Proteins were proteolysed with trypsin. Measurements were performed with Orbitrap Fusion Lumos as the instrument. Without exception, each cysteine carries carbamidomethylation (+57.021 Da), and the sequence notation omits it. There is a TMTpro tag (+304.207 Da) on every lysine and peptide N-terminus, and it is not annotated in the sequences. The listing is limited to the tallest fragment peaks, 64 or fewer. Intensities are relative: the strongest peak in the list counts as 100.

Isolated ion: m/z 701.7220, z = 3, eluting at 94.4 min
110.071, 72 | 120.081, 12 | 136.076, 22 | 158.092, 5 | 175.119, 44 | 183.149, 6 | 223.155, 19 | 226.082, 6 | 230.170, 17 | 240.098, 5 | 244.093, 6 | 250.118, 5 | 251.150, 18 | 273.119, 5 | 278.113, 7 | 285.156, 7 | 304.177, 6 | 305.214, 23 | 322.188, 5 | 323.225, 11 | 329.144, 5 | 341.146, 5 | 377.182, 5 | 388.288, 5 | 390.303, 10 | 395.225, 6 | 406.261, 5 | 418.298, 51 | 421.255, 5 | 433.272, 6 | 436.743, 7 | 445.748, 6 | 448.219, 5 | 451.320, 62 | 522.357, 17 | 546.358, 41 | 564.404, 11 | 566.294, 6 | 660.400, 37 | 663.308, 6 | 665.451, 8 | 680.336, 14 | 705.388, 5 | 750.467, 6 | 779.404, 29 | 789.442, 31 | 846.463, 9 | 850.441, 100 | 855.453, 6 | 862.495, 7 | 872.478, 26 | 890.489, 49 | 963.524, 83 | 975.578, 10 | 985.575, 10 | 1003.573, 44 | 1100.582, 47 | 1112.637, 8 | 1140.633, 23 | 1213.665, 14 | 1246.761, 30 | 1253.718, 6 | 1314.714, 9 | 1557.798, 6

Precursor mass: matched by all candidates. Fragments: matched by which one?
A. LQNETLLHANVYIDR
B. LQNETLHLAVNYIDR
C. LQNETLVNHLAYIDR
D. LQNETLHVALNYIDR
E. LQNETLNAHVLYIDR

Option B.

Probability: 99%
Fragment ions: 110.07 (immonium H), 136.08 (immonium Y), 158.09 (y1-NH3), 175.12 (y1), 223.16 (internal LH-CO), 226.08 (internal NE-H2O), 244.09 (internal NE), 250.12 (internal NY-CO), 251.15 (internal LH), 273.12 (y2-NH3), 278.11 (internal NY), 285.16 (internal AVN), 305.21 (intact tag), 322.19 (internal HLA), 377.18 (internal VNY), 390.30 (a1), 418.30 (b1), 421.26 (internal HLAV), 448.22 (internal AVNY), 546.36 (b2), 566.29 (y4), 660.40 (b3), 663.31 (y5-NH3), 680.34 (y5), 779.40 (y6), 789.44 (b4), 850.44 (y7), 862.50 (a5), 872.48 (b5-H2O), 890.49 (b5), 963.52 (y8), 975.58 (a6), 1003.57 (b6), 1100.58 (y9), 1112.64 (a7), 1140.63 (b7), 1213.67 (y10), 1253.72 (b8), 1314.71 (y11), 1557.80 (y13)